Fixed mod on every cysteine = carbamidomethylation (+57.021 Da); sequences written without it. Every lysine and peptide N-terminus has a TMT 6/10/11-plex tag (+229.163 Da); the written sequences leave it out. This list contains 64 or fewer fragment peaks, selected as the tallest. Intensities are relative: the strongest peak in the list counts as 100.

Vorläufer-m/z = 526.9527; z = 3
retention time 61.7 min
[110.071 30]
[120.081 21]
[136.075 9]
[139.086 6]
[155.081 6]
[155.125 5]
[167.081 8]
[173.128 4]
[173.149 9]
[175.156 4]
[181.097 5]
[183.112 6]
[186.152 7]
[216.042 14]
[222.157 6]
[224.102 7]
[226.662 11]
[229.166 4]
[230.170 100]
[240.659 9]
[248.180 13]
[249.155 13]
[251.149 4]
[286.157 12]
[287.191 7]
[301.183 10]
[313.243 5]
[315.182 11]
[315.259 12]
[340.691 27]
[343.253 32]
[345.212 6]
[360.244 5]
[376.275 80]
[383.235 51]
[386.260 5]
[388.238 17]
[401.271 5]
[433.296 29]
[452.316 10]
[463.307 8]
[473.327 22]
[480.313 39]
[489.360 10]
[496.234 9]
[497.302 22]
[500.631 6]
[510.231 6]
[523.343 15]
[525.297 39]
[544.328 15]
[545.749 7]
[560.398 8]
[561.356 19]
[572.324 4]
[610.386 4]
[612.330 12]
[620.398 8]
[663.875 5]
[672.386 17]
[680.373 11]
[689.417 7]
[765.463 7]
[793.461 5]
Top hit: GRGEY(ph)FAIK
Reliability: 99%
PTMs: phosphorylation on Y5 | Mass error: -0.6 ppm | Intensity explained: 31% | Protein match: Protein kinase C delta type (PRKCD, Q05655) | Species: Homo sapiens | Measured neutral mass: 1577.836 Da | Order not fixed by the main ion series: R2-E4, Y5-F6
Assignments:
[110.071 30] = ?
[120.081 21] = Imm-F
[136.075 9] = Imm-Y
[139.086 6] = ?
[155.081 6] = ?
[155.125 5] = ?
[167.081 8] = ?
[173.128 4] = ?
[173.149 9] = ?
[175.156 4] = ?
[181.097 5] = ?
[183.112 6] = ?
[186.152 7] = ?
[216.042 14] = Imm-Y(ph)
[222.157 6] = ?
[224.102 7] = ?
[226.662 11] = ?
[229.166 4] = ?
[230.170 100] = intact tag
[240.659 9] = ?
[248.180 13] = ?
[249.155 13] = ?
[251.149 4] = ?
[286.157 12] = ?
[287.191 7] = b1+
[301.183 10] = ?
[313.243 5] = ?
[315.182 11] = b4++
[315.259 12] = ?
[340.691 27] = ?
[343.253 32] = ?
[345.212 6] = ?
[360.244 5] = ?
[376.275 80] = y1+
[383.235 51] = ?
[386.260 5] = ?
[388.238 17] = ?
[401.271 5] = ?
[433.296 29] = ?
[452.316 10] = ?
[463.307 8] = ?
[473.327 22] = ?
[480.313 39] = ?
[489.360 10] = y2+
[496.234 9] = ?
[497.302 22] = ?
[500.631 6] = ?
[510.231 6] = b6++
[523.343 15] = ?
[525.297 39] = ?
[544.328 15] = ?
[545.749 7] = b7++
[560.398 8] = y3+
[561.356 19] = ?
[572.324 4] = ?
[610.386 4] = ?
[612.330 12] = b4-NH3+
[620.398 8] = ?
[663.875 5] = ?
[672.386 17] = ?
[680.373 11] = ?
[689.417 7] = ?
[765.463 7] = ?
[793.461 5] = ?

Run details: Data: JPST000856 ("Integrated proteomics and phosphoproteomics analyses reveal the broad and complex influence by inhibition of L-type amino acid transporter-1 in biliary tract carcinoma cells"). The sample was taken from Homo sapiens. Conditions of this sample: strain: HuCCT1; material: biliary tract cancer cells; extract: IMAC phosphopeptide enrichment. Proteolysis: trypsin. The mass spectrometer was Q Exactive.